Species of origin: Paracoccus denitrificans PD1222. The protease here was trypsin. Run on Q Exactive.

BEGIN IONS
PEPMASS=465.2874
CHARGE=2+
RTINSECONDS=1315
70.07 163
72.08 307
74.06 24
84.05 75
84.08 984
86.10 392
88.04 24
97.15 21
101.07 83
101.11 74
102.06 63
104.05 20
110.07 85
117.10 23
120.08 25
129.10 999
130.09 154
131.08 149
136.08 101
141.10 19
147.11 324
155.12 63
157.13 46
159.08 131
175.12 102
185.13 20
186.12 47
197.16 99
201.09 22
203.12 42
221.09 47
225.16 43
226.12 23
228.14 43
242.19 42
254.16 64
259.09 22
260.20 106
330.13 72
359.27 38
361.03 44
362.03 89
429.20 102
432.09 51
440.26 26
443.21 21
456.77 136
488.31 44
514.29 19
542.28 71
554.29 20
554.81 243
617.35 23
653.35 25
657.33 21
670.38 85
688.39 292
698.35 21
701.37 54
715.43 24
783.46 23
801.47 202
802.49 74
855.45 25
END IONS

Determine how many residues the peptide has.
8 residues long.

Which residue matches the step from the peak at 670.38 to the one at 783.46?
The distance between the peaks is 113.08, which fits the residue mass of leucine or isoleucine (L/I), 113.08.

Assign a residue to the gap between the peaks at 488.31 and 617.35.
The gap amounts to 129.04; the matching residue is glutamate (E) at residue mass 129.04.

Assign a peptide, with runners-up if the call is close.
#1 KLAEEVIK [0.99]

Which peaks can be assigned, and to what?
mz,ion
72.08,imm. V
84.05,imm. E-18
84.08,imm. K-17
86.10,imm. L/I
101.11,a1
102.06,imm. E
129.10,y1-18
130.09,y1-17
147.11,y1
225.16,b2-17
242.19,b2
260.20,y2
330.13,int. AEE
359.27,y3
429.20,int. AEEV
443.21,int. LAEE
456.77,precursor-17^2
488.31,y4
554.29,b5-17
617.35,y5
653.35,b6-17
670.38,b6
688.39,y6
783.46,b7
801.47,y7

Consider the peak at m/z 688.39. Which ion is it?
The signal at m/z 688.39 is annotated y6: the last 6 residues (AEEVIK), charge 1+.

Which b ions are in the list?
b2, b6 and b7.

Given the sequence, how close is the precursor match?
By calculation the m/z is 465.2869, which means an error of +1.0 ppm.

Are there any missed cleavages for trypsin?
1, C-terminal to K1.